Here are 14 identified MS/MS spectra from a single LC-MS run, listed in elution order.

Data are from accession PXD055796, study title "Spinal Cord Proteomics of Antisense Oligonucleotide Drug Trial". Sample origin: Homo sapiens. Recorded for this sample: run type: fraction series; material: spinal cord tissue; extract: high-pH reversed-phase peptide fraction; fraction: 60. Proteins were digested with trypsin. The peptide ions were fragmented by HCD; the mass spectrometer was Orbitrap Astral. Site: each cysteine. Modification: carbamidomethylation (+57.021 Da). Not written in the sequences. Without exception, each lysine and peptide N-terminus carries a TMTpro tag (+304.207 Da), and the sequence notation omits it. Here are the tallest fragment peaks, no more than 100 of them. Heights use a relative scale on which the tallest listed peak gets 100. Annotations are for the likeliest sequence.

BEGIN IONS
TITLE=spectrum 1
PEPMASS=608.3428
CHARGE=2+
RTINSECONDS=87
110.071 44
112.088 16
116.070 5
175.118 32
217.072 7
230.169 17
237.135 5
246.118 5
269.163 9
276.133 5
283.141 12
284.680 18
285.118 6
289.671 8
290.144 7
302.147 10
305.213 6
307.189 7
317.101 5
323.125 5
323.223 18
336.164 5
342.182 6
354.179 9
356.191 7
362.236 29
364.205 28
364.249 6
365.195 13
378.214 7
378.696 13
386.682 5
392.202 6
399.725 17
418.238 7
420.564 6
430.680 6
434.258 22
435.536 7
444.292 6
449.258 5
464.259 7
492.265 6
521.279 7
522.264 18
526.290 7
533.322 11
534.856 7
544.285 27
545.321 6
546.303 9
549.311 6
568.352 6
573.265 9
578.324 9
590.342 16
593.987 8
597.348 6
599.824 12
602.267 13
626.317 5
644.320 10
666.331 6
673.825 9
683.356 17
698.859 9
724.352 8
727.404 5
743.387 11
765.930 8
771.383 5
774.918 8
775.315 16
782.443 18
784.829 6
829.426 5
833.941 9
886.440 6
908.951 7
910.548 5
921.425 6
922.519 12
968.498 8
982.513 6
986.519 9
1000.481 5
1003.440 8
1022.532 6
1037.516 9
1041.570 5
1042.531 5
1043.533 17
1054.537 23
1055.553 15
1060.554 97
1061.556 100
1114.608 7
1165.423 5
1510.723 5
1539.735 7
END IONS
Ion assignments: y1 +R 175.118; y4 +VGS 418.238; y6 +GA 546.303; y7 +H 683.356; y7++ 342.182; b1 +E 434.258; b2 +V 533.322; b4 +HG 727.404; b4++ 364.205; b5++ +A 399.725; b6++ +V 449.258; b8 +GS 1041.570; b8++ 521.279; y3-NH3 302.147; y7-NH3 666.331; precursor-NH3++ 599.824; int(VHGA) 365.195; immonium H 110.071; immonium R-NH3 112.088; cleaved tag 305.213
Assignment: EVHGAVGSR
How sure: very strong, 98%
Not ruled out: none found
Modifications: only the fixed ones
Monoisotopic mass: 1214.6692 Da
Precursor error: +1.5 ppm
Share of listed intensity explained: 24%
Taxon: Homo sapiens

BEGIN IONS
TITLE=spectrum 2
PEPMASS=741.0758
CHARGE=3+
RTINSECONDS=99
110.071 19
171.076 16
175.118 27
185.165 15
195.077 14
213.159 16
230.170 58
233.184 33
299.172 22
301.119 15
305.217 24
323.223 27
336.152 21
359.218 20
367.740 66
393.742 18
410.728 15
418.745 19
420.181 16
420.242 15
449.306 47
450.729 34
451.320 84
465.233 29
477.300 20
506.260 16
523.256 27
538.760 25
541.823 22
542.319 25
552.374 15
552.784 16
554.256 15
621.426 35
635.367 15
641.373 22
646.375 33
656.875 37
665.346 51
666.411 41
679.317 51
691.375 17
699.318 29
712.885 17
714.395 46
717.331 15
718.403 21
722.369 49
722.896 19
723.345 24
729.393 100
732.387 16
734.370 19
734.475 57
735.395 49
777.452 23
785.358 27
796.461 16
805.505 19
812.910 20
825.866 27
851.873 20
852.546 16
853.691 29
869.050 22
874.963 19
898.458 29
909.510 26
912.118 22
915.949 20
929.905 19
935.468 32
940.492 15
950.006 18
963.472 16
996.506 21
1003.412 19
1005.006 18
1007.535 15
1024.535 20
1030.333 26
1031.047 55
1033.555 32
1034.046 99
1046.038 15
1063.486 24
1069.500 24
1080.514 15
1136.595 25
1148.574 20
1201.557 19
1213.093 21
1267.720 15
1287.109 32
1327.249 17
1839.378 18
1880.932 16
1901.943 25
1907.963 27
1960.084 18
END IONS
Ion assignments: y1 +K 451.320; y2 +T 552.374; y3 +N 666.411; y5 +NE 909.510; b1 +D 420.242; b2 +K 852.546; b4++ +ET 541.823; b6++ +TE 656.875; y4-H2O 777.452; precursor-NH3+++ 735.395; cleaved tag 305.217
Assignment: DKETTENENTK
How sure: strong, 90%
Not ruled out: none found
Modifications: only the fixed ones
Monoisotopic mass: 2220.2055 Da
Precursor error: +0.0 ppm
Share of listed intensity explained: 13%
Taxon: Homo sapiens

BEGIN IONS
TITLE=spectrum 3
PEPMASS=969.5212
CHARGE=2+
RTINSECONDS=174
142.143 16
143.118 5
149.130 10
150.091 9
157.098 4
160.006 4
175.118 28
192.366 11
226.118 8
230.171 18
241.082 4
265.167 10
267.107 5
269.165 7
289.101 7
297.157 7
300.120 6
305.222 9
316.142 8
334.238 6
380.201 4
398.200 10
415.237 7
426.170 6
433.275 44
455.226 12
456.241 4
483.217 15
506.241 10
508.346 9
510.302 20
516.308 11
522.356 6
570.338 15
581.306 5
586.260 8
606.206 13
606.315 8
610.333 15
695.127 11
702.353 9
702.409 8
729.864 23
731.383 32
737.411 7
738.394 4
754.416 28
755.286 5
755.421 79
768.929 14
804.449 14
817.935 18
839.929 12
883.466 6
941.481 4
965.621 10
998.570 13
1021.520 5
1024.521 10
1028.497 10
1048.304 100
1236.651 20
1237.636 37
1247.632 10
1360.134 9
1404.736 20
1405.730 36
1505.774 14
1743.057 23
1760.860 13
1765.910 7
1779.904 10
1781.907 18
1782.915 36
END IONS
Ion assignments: y1 +R 175.118; y6 570.338; y8 +PS 754.416; y9 +E 883.466; y13 1236.651; y15 +PA 1404.736; y16 +T 1505.774; b2 +GA 433.275; b5 +TPA 702.409; b8 +PQA 998.570; b3-H2O 516.308; a1 334.238
Assignment: GATPAPQAGEPSPGLGAR
How sure: strong, 90%
Not ruled out: none found
Modifications: only the fixed ones
Monoisotopic mass: 1937.0291 Da
Precursor error: -0.7 ppm
Share of listed intensity explained: 20%
Taxon: Homo sapiens

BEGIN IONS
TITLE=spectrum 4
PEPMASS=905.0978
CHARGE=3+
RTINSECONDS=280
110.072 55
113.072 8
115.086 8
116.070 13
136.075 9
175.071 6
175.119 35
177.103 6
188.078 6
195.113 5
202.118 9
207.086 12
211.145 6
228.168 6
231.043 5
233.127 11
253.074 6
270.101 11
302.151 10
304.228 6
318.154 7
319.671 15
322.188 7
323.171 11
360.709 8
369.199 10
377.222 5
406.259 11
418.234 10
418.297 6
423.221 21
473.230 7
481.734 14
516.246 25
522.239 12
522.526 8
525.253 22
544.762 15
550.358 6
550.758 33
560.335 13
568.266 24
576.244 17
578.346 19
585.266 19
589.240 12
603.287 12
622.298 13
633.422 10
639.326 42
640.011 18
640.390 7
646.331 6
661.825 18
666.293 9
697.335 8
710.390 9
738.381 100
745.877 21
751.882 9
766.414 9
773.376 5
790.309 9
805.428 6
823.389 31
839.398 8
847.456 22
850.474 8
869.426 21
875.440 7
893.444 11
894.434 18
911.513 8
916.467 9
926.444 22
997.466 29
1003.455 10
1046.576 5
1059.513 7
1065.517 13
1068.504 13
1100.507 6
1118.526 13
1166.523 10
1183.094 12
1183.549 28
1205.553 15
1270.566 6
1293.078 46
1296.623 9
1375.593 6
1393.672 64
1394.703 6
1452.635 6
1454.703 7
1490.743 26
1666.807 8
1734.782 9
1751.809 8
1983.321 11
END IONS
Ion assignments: y1 +R 175.119; y2 +F 322.188; y5 +PYG 639.326; y7 +AE 839.398; y8 +S 926.444; y9 +A 997.466; y10 +A 1068.504; y11 +D 1183.549; y12 +I 1296.623; y13 +P 1393.672; y13++ 697.335; y14 +P 1490.743; y14++ 745.877; y17 +SSS 1751.809; b1 +T 406.259; b3 +AT 578.346; b4 +C 738.381; b5 +H 875.440; b6++ +S 481.734; b7++ +S 525.253; b13++ 823.389; b15++ +AA 894.434; y5-NH3 622.298; y11-NH3 1166.523; y17-NH3 1734.782; b3-H2O 560.335; b7-H2O++ 516.246; b8-H2O 1118.526; b9-H2O 1205.553; b9-H2O++ 603.287; a3 550.358; int(SS) 175.071; int(PP) 195.113; int(PI) 211.145; int(PPID) 423.221; immonium H 110.072; immonium Y 136.075
Assignment: TATCHSSSSPPIDAASAEPYGFR
How sure: very strong, 99%
Not ruled out: none found
Modifications: only the fixed ones
Monoisotopic mass: 2712.2774 Da
Precursor error: -2.2 ppm
Share of listed intensity explained: 53%
Taxon: Homo sapiens

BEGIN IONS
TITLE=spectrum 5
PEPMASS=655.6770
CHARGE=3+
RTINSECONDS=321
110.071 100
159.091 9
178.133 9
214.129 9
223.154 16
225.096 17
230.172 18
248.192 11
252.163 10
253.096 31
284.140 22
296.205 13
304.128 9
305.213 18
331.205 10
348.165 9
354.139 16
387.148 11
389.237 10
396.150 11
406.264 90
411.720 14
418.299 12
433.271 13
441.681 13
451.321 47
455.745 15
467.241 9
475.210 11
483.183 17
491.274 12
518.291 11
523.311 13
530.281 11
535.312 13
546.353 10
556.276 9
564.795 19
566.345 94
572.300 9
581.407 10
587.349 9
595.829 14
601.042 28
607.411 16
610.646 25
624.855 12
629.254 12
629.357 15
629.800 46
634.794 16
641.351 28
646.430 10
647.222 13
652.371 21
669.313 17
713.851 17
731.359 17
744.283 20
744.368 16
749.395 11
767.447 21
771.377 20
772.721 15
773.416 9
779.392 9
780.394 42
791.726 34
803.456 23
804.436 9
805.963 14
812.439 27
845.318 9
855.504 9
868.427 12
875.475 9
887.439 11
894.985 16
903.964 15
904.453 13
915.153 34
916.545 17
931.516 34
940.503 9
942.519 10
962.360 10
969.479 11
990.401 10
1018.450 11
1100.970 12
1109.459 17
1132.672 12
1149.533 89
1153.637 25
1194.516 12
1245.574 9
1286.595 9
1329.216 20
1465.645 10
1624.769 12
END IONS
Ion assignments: y1 +K 451.321; y2 +D 566.345; y5 +DHI 931.516; y10++ 780.394; b1 +T 406.264; b4 +PWD 804.436; b7 +ETD 1149.533; b8 +H 1286.595; y7-H2O++ 572.300; y10-H2O++ 771.377; b8-H2O++ 634.794; int(TDH) 354.139; int(ETDH) 483.183; int(PWDET) 629.254; int(PWDETD) 744.283; immonium H 110.071; immonium W 159.091; cleaved tag 305.213
Assignment: TPWDETDHIDK
How sure: very strong, 99%
Not ruled out: none found
Modifications: only the fixed ones
Monoisotopic mass: 1964.0137 Da
Precursor error: -2.3 ppm
Share of listed intensity explained: 35%
Taxon: Homo sapiens

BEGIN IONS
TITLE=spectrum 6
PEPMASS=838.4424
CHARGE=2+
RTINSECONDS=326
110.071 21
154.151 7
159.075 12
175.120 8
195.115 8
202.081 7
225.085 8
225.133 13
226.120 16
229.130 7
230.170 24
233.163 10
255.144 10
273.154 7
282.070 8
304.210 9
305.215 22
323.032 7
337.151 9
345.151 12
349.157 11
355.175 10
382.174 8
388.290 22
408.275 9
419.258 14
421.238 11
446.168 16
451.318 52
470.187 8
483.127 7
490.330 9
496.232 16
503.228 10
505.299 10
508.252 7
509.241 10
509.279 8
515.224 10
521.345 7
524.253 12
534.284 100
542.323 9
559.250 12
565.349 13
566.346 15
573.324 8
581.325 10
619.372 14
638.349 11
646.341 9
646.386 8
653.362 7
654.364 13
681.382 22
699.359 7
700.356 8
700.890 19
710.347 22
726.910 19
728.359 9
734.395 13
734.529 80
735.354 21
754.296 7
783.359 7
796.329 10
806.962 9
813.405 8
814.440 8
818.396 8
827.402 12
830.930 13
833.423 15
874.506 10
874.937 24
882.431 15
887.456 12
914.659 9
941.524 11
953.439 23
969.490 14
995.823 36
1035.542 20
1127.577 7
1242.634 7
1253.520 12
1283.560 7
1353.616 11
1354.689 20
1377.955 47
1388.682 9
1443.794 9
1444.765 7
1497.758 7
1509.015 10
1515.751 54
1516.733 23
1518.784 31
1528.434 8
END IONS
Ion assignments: y1 +K 451.318; y2 +D 566.346; y3 +D 681.382; y5 +FL 941.524; b5 735.354; b6 +F 882.431; cleaved tag 305.215
Assignment: SDGGNFLDDK
How sure: strong, 90%
Not ruled out: none found
Modifications: only the fixed ones
Monoisotopic mass: 1674.8710 Da
Precursor error: -0.5 ppm
Share of listed intensity explained: 11%
Taxon: Homo sapiens

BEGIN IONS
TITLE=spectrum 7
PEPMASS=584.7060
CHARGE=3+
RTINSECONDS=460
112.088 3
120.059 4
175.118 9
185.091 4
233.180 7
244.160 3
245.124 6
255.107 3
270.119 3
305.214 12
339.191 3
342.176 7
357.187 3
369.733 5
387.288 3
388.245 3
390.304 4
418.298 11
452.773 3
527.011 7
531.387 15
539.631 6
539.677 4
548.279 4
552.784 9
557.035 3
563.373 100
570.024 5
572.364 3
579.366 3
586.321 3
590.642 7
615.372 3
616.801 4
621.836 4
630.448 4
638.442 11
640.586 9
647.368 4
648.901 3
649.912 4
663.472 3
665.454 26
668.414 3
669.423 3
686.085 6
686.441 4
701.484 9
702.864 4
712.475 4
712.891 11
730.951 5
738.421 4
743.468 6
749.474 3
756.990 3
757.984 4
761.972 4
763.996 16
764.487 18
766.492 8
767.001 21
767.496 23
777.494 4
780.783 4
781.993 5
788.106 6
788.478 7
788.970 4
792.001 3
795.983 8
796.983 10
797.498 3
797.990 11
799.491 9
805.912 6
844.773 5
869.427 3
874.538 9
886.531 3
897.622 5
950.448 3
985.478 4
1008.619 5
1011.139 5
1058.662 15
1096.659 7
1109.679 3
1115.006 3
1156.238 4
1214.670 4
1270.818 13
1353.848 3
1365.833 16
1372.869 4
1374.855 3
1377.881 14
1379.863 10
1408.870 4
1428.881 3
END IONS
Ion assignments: y1 +R 175.118; b1 +L 418.298; b3 +IV 630.448; b4 +A 701.484; y2-NH3 245.124; y3-NH3 342.176; y5-CH4SO 874.538; y7-CH4SO 1058.662; y9-CH4SO 1270.818; a1 390.304; precursor-CH4SO+++ 563.373; immonium R-NH3 112.088; cleaved tag 305.214
Assignment: LIVALM(ox)KPSR
How sure: strong, 90%
Not ruled out: none found
Modifications: oxidation on M6
Monoisotopic mass: 1751.0988 Da
Precursor error: -1.5 ppm
Share of listed intensity explained: 28%
Taxon: Homo sapiens

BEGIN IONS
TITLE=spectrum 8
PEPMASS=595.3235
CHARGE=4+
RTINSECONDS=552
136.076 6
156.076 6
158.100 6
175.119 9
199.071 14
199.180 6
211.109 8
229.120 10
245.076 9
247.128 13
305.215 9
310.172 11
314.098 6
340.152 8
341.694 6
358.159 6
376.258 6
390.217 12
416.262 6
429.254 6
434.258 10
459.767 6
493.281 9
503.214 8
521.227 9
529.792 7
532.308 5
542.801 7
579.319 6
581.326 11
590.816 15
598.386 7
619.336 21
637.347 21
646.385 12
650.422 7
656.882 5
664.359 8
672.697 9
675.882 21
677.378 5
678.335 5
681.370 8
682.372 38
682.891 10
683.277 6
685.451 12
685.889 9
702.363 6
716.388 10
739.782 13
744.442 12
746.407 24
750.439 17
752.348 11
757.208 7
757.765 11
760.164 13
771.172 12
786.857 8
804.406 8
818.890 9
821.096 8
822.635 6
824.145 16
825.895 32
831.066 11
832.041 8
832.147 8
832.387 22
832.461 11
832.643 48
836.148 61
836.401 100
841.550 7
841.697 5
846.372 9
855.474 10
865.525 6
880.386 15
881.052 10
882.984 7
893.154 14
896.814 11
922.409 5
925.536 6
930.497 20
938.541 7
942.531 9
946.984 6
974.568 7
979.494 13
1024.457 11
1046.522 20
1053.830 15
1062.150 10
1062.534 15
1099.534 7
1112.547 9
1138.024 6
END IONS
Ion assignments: y1 +R 175.119; y3 +QI 416.262; y6 +TNI 744.442; y8 +PT 942.531; b1 +A 376.258; b4 +SSS 637.347; b5 +I 750.439; b3-H2O 532.308; b4-H2O 619.336; precursor-H2O++++ 590.816; cleaved tag 305.215
Assignment: ASSSILIDESEPTTNIQIR
How sure: strong, 90%
Not ruled out: none found
Modifications: only the fixed ones
Monoisotopic mass: 2377.2661 Da
Precursor error: -0.5 ppm
Share of listed intensity explained: 11%
Taxon: Homo sapiens

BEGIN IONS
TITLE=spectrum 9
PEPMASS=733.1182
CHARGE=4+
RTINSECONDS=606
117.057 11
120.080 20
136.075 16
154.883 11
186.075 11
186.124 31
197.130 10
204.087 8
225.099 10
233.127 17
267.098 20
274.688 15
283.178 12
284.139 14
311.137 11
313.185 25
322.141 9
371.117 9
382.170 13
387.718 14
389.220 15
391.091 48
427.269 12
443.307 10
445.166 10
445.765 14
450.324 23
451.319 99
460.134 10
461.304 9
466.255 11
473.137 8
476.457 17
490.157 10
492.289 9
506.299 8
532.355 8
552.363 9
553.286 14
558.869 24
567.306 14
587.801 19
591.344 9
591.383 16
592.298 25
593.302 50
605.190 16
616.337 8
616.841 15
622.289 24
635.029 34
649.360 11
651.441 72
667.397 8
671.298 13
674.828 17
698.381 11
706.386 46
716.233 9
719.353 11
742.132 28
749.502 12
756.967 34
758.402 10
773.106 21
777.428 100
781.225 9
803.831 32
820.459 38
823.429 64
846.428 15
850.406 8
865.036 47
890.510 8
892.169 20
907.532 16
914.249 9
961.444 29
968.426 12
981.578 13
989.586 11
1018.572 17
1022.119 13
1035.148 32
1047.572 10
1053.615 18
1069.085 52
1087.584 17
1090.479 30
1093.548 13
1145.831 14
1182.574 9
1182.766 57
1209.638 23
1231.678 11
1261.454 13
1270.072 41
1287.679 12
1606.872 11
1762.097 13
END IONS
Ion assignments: y1 +K 451.319; y3 +SL 651.441; y8 1209.638; b2 +CQ 593.302; b3 +L 706.386; b4 +A 777.428; b5 +L 890.510; b6 +Q 1018.572; b8 +NV 1231.678; int(QLA) 313.185; int(CDD) 391.091; int(DNDD) 460.134; int(VCDD) 490.157
Assignment: CQLALQNVCDDVDNDDVSLK
How sure: strong, 90%
Not ruled out: none found
Modifications: only the fixed ones
Monoisotopic mass: 2928.4454 Da
Precursor error: -0.6 ppm
Share of listed intensity explained: 26%
Taxon: Homo sapiens

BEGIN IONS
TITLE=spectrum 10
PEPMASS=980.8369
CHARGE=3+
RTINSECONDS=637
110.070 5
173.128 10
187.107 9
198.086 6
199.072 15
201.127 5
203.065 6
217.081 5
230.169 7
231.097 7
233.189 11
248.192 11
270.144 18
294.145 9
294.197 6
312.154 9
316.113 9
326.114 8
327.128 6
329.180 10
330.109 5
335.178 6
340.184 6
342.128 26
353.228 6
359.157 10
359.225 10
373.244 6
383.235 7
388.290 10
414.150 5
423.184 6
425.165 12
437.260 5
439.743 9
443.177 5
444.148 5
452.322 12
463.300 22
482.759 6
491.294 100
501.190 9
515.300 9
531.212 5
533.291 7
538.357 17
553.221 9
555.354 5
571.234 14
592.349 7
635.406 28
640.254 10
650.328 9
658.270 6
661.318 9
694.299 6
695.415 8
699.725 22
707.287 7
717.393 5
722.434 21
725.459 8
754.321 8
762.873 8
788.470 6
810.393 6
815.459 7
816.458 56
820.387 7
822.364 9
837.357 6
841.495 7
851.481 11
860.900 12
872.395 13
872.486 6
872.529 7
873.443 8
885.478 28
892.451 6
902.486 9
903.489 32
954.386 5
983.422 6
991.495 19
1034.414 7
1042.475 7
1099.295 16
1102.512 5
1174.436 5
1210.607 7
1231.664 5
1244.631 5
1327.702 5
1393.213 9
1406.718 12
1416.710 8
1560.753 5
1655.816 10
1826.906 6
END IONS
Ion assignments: y2 +SK 538.357; y3 +P 635.406; y4 +S 722.434; y5 +E 851.481; b1 +W 491.294; b3 +PE 717.393; b4 +V 816.458; b5 +S 903.489; b11 1560.753; b5-H2O 885.478; b12-H2O 1655.816; a1 463.300; int(QSL) 329.180; int(PED) 342.128; int(PEDT) 443.177; int(PEDTQ) 571.234; int(PEDTQS) 658.270
Assignment: WPEVSPEDTQSLSLSEESPSK
How sure: very strong, 99%
Not ruled out: none found
Modifications: only the fixed ones
Monoisotopic mass: 2939.4897 Da
Precursor error: -0.3 ppm
Share of listed intensity explained: 37%
Taxon: Homo sapiens

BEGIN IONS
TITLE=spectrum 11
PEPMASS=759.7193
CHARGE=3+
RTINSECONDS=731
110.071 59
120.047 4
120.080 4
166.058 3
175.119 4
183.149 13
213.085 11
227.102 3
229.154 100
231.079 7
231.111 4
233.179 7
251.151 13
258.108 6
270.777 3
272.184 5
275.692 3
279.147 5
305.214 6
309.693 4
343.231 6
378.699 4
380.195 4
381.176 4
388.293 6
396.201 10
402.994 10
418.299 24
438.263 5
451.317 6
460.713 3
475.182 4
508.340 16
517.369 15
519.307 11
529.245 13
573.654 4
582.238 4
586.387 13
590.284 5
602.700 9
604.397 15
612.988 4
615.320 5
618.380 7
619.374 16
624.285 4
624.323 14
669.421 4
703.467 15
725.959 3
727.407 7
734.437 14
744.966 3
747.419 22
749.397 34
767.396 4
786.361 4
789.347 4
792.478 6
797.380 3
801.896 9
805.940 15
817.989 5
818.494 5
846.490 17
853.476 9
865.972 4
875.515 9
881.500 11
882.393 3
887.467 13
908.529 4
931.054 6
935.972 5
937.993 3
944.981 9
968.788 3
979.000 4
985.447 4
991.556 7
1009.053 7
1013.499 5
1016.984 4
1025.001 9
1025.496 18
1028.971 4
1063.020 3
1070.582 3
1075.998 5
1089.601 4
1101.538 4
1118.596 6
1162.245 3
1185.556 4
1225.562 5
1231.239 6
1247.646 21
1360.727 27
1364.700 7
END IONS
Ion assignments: y2 +PI 229.154; b1 +I 418.299; b2 +V 517.369; b3 +S 604.397; b4 +V 703.467; b6 +GD 875.515; b8 +DQ 1118.596; b9 +E 1247.646; b10 +I 1360.727; b11++ +H 749.397; b12++ +I 805.940; b13++ +Y 887.467; b14++ +D 944.981; b15++ +C 1025.001; b3-H2O 586.387; b14-H2O++ 935.972; int(IH) 251.151; int(QE) 258.108; int(EIH) 380.195; immonium H 110.071; cleaved tag 305.214; b15++ 13C 1025.496
Assignment: IVSVGDDQEIHIYDCPI
How sure: very strong, 99%
Not ruled out: none found
Modifications: only the fixed ones
Monoisotopic mass: 2276.1319 Da
Precursor error: +1.8 ppm
Share of listed intensity explained: 48%
Taxon: Homo sapiens
Apparently also in the isolation window: VDVEVPDVSLEGPEGK (3+, m/z 759.75): y1 451.317; y2 508.340; b2 519.307; b3 618.380; y4 734.437; b4 747.419; b5 846.490

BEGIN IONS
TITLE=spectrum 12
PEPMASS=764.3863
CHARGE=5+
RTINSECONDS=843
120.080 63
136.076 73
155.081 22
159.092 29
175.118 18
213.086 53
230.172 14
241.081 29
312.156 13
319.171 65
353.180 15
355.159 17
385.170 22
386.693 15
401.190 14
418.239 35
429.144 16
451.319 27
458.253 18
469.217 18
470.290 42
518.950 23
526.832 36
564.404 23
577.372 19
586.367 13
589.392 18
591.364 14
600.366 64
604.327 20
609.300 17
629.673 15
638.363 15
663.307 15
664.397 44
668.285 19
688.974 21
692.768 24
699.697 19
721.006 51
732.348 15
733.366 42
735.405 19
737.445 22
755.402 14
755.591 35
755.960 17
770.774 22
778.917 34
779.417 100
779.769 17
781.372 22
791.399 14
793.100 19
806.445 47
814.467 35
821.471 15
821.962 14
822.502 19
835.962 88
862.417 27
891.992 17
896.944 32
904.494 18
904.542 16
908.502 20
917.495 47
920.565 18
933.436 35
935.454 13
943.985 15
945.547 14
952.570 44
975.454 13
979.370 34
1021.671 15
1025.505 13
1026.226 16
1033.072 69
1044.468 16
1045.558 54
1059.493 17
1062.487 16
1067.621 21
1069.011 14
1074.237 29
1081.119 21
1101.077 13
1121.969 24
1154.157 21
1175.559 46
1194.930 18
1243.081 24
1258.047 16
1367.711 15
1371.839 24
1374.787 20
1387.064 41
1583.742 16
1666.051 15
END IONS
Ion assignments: y1 +R 175.118; y3 +SG 319.171; y4 +V 418.239; y5 +W 604.327; y6 +E 733.366; y7 +E 862.417; y8 +A 933.436; y9 +E 1062.487; y10 +L 1175.559; b3++ +KSD 470.290; b4++ +L 526.832; b5++ +F 600.366; b6++ +Q 664.397; b8++ +DD 779.417; b9++ +L 835.962; b10++ +Y 917.495; y9-H2O 1044.468; y15-NH3 1583.742; b5-H2O++ 591.364; b10-H2O++ 908.502; b14-NH3++ 1101.077; int(AGPE) 355.159; int(PDTA) 385.170; immonium F 120.080; immonium Y 136.076; immonium W 159.092
Assignment: KSDLFQDDLYPDTAGPEAALEAEEWVSGR
How sure: very strong, 99%
Not ruled out: none found
Modifications: only the fixed ones
Monoisotopic mass: 3816.8980 Da
Precursor error: -0.7 ppm
Share of listed intensity explained: 38%
Taxon: Homo sapiens

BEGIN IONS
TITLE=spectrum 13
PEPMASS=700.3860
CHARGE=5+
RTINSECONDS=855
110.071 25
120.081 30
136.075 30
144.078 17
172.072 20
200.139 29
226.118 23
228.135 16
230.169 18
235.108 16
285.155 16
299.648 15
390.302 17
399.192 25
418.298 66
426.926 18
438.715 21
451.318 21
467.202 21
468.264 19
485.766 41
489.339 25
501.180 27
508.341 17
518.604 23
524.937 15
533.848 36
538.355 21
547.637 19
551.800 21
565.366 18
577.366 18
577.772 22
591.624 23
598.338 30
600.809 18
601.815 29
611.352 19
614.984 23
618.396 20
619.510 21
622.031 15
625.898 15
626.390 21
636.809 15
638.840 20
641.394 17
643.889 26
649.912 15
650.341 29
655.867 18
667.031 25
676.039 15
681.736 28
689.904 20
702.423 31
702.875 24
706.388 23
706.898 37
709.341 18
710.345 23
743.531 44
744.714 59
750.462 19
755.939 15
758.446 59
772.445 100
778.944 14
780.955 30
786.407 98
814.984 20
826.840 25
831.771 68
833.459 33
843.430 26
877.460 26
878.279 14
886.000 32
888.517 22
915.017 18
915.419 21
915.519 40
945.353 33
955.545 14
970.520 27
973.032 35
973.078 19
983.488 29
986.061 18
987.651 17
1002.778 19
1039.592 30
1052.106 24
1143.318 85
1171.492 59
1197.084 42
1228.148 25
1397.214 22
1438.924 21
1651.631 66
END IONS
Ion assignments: y1 +K 451.318; y2 +N 565.366; y3 +H 702.423; y4 +M 833.459; y5 +H 970.520; y5++ 485.766; y8++ +NII 655.867; y9++ +T 706.388; y10++ +C 786.407; b1 +I 418.298; b4 +LVL 743.531; b7++ +VSH 533.848; b8++ +S 577.366; b9++ +Q 641.394; b11++ +DF 772.445; b13++ +LN 886.000; b10-H2O++ 689.904; b15-NH3++ 955.545; a1 390.302; int(LNG) 285.155; immonium H 110.071; immonium F 120.081
Assignment: ILVLVSHSQDFLNGVCTNIIHMHNK
How sure: very strong, 99%
Not ruled out: none found
Modifications: only the fixed ones
Monoisotopic mass: 3496.8932 Da
Precursor error: +0.1 ppm
Share of listed intensity explained: 27%
Taxon: Homo sapiens

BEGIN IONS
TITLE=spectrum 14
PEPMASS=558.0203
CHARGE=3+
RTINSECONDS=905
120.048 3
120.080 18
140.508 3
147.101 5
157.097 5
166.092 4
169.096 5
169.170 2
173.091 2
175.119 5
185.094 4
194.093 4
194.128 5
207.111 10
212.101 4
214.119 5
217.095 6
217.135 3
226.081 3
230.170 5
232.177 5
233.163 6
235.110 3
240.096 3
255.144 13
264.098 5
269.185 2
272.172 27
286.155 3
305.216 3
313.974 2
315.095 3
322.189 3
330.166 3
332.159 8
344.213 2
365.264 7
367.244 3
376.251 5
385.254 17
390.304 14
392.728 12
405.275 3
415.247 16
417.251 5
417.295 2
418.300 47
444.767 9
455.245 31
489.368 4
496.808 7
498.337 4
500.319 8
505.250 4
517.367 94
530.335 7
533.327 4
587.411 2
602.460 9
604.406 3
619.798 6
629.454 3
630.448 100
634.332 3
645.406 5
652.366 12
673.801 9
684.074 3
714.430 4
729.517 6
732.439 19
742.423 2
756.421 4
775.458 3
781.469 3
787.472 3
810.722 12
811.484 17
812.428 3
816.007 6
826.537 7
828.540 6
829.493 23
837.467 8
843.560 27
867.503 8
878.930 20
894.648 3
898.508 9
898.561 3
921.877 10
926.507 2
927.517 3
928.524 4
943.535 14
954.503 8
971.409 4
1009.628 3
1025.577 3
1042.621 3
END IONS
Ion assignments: y1 +R 175.119; y2 +P 272.172; y3 +L 385.254; y4 +L 498.337; y5 +F 645.406; y6 +S 732.439; y7 +P 829.493; y7++ 415.247; y8 +N 943.535; b1 +L 418.300; b2 +V 517.367; b3 +L 630.448; b4 +V 729.517; b5 +N 843.560; y2-NH3 255.144; y3-H2O 367.244; y6-H2O 714.430; y7-H2O 811.484; y8-NH3 926.507; y9-NH3 1025.577; b5-NH3 826.537; b7-H2O 1009.628; a1 390.304; a2 489.368; a3 602.460; int(NP) 212.101; int(VN) 214.119; int(PSF) 332.159; immonium F 120.080; cleaved tag 305.216
Assignment: LVLVNPSFLLPR
How sure: very strong, 99%
Not ruled out: none found
Modifications: only the fixed ones
Monoisotopic mass: 1671.0408 Da
Precursor error: -1.0 ppm
Share of listed intensity explained: 58%
Taxon: Homo sapiens